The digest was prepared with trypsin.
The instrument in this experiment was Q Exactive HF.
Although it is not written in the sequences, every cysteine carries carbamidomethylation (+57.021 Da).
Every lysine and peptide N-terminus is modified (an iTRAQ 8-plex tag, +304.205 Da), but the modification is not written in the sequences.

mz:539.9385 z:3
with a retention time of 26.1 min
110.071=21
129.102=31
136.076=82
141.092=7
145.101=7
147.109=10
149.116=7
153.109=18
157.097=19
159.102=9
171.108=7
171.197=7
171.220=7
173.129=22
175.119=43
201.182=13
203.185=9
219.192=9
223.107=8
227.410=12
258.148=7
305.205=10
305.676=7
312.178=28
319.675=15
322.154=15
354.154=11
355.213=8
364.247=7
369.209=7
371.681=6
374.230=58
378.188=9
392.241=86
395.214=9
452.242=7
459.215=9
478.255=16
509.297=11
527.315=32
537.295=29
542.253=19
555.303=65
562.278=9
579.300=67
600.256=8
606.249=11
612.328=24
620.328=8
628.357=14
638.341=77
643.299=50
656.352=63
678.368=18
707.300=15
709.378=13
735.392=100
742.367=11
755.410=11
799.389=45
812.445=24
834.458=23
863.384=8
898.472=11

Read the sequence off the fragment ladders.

For the precursor at m/z 539.9385 in charge state 3+, the neutral mass is 1616.794 Da.

y ions: C-terminus first, starting mass water plus a proton (19.018):
y1 175.119: +156.101 = R
y2 312.178: +137.059 = H
y3 459.215: +147.037 = M(+15.99)
y4 606.249: +147.034 = M(+15.99)
y5 707.300: +101.051 = T
y ion 863.384: +156.084 = a gap that fits R, or G + V (order open)
Whole peptide (MH+) minus the last y ion: 754.42 = a gap that this step does not resolve

From a start of one proton (1.007), the b ions read from the N-terminal end:
b1 392.241: +391.234 = S with the terminal +304.21
b2 555.303: +163.062 = Y
b3 656.352: +101.049 = T
b4 755.410: +99.058 = V
b5 812.445: +57.035 = G

Between the cleavages of b 812.445 and y 707.300, by the precursor mass: 99.06 = V

The matched sequence, SYTVGVTM[Oxidation]M[Oxidation]HR, has a theoretical mass of 1616.796 Da.

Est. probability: 0.99
Peak annotations: 110.071: immonium H, 129.102: int. VG-CO, 136.076: immonium Y, 157.097: int. VG, 175.119: y1+, 312.178: y2+, 322.154: y5-CH4SO++, 354.154: y5++, 364.247: a1+, 392.241: b1+, 395.214: y3-CH4SO+, 459.215: y3+, 527.315: a2+, 537.295: b2-H2O+, 542.253: y4-CH4SO+, 555.303: b2+, 606.249: y4+, 628.357: a3+, 638.341: b3-H2O+, 643.299: y5-CH4SO+, 656.352: b3+, 707.300: y5+, 742.367: y6-CH4SO+, 755.410: b4+, 799.389: y7-CH4SO+, 812.445: b5+, 863.384: y7+